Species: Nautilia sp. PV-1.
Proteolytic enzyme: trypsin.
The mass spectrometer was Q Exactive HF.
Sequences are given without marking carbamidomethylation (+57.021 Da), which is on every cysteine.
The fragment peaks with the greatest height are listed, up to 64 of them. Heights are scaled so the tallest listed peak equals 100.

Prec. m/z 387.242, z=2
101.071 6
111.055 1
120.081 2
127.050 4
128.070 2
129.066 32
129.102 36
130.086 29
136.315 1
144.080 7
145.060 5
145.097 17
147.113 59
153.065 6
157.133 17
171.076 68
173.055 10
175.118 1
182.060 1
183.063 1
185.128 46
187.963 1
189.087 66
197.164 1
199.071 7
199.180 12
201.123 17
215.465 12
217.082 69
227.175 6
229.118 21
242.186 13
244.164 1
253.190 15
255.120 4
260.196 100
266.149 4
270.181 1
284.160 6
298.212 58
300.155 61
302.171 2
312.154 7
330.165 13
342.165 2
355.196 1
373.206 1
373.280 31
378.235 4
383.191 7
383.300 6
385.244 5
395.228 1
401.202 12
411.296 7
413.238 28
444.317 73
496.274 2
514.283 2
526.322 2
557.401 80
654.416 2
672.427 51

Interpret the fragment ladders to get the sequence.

The precursor sits at m/z 387.242 with charge 2+, so the neutral mass is 772.469 Da.

y series | from C-terminus | start H2O + H+ (19.018):
y1 147.113: +128.095 = K
y2 260.196: +113.083 = L/I
y3 373.280: +113.084 = L/I
y4 444.317: +71.037 = A
y5 557.401: +113.084 = L/I
y6 672.427: +115.026 = D
Delta (MH+ - last y): 101.05 = T

b-ion ladder, read starting at the N-terminus, from a single proton (1.007):
b2 217.082: +216.075 = a gap consistent with D + T, or E + S
b3 330.165: +113.083 = L/I
b4 401.202: +71.037 = A
b5 514.283: +113.081 = L/I
The whole peptide (MH+ - H2O) lies 241.18 above the last b ion, matching a gap consistent with K + L/I

The matched peptide is TDIAIIK, calculated mass 772.469 Da. The ladders do not distinguish L from I.

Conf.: near certain, 99%
Matched peaks: y1+ 147.113 | y2+ 260.196 | y3+ 373.280 | y4+ 444.317 | y5+ 557.401 | y6+ 672.427 | b2+ 217.082 | b3+ 330.165 | b4+ 401.202 | b5+ 514.283 | y1-H2O+ 129.102 | y1-NH3+ 130.086 | y2-H2O+ 242.186 | y6-H2O+ 654.416 | b2-H2O+ 199.071 | b3-H2O+ 312.154 | b4-H2O+ 383.191 | b5-H2O+ 496.274 | a2+ 189.087 | a3+ 302.171 | a4+ 373.206 | precursor-H2O++ 378.235 | IA-CO internal 157.133 | IA internal 185.128 | II-CO internal 199.180 | DI-CO internal 201.123 | II internal 227.175 | DI internal 229.118 | IAI internal 298.212 | DIA internal 300.155 | IAII internal 411.296 | DIAI internal 413.238